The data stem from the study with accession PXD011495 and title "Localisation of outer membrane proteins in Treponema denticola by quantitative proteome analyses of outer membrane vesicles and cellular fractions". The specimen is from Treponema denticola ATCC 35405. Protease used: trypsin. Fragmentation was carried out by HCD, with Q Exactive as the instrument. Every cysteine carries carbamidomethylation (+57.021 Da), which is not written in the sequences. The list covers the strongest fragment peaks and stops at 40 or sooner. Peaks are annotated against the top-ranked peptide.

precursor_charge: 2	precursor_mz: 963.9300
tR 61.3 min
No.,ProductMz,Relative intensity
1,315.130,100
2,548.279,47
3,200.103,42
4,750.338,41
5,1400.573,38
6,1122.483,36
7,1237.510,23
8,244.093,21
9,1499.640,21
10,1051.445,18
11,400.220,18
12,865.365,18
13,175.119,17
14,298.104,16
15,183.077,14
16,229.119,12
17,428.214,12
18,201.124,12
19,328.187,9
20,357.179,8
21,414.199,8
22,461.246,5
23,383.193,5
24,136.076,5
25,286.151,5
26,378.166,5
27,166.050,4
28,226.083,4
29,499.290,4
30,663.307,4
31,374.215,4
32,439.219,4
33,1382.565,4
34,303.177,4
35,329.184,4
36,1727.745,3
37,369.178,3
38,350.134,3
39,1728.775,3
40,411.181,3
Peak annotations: b3 (315.130); y5 (548.279); b2 (200.103); y7 (750.338); y12 (1400.573); y10 (1122.483); y11 (1237.510); QD internal (244.093); y13 (1499.640); y9 (1051.445); a4 (400.220); y8 (865.365); y1 (175.119); b3-NH3 (298.104); b2-NH3 (183.077); DI internal (229.119); b4 (428.214); DI-CO internal (201.124); DIV internal (328.187); QDI internal (357.179); y4 (461.246); Imm-Y (136.076); y2-NH3 (286.151); VYD internal (378.166); y6 (663.307); y3 (374.215); y12-H2O (1382.565); y2 (303.177); y15 (1727.745); YDA internal (350.134)
Peptide candidates:
* AQDIVYDAWDSDSSAQR, probability 0.99
Modified residues: none; Molecular formula: C81H119N23O32; Theoretical neutral mass: 1925.8391 Da; Mass error: +3.3 ppm; Observed mass: 1925.845 Da; Order not shown by the fragments: A1-Q2